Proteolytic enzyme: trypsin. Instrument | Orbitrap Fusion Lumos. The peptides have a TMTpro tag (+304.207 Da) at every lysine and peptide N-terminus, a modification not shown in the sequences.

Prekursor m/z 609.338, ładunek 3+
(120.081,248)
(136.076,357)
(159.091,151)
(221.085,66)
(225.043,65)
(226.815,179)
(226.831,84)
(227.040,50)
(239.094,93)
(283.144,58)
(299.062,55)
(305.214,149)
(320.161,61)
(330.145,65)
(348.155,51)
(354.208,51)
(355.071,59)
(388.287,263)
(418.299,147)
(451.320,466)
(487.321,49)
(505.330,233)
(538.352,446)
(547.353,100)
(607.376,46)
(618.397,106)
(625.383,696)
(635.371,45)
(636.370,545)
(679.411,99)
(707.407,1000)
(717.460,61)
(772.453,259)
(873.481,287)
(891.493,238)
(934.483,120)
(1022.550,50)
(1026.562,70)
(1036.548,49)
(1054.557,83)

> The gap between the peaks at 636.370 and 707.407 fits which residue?
The separation is 71.037, consistent with alanine (A) at residue mass 71.037.

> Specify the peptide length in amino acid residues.
The peptide has 11 residues.

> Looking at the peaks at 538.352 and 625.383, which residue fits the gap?
The observed gap, 87.031, agrees with the residue mass of serine (S), 87.032.

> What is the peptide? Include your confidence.
LSMAPSYFSSK
Confidence in the match: 99%

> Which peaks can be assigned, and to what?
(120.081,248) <imm(F)>
(136.076,357) <imm(Y)>
(159.091,151) <?>
(221.085,66) <?>
(225.043,65) <?>
(226.815,179) <?>
(226.831,84) <?>
(227.040,50) <?>
(239.094,93) <?>
(283.144,58) <?>
(299.062,55) <?>
(305.214,149) <whole tag>
(320.161,61) <?>
(330.145,65) <internal-PSY-H2O>
(348.155,51) <internal-PSY>
(354.208,51) <?>
(355.071,59) <?>
(388.287,263) <?>
(418.299,147) <b1>
(451.320,466) <y1>
(487.321,49) <b2-H2O>
(505.330,233) <b2>
(538.352,446) <y2>
(547.353,100) <?>
(607.376,46) <y3-H2O>
(618.397,106) <?>
(625.383,696) <y3>
(635.371,45) <?>
(636.370,545) <b3>
(679.411,99) <a4>
(707.407,1000) <b4>
(717.460,61) <?>
(772.453,259) <y4>
(873.481,287) <b6-H2O>
(891.493,238) <b6>
(934.483,120) <?>
(1022.550,50) <y6>
(1026.562,70) <a7>
(1036.548,49) <b7-H2O>
(1054.557,83) <b7>

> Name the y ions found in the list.
y1, y2, y3, y4 and y6.

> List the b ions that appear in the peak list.
b1, b2, b3, b4, b6 and b7.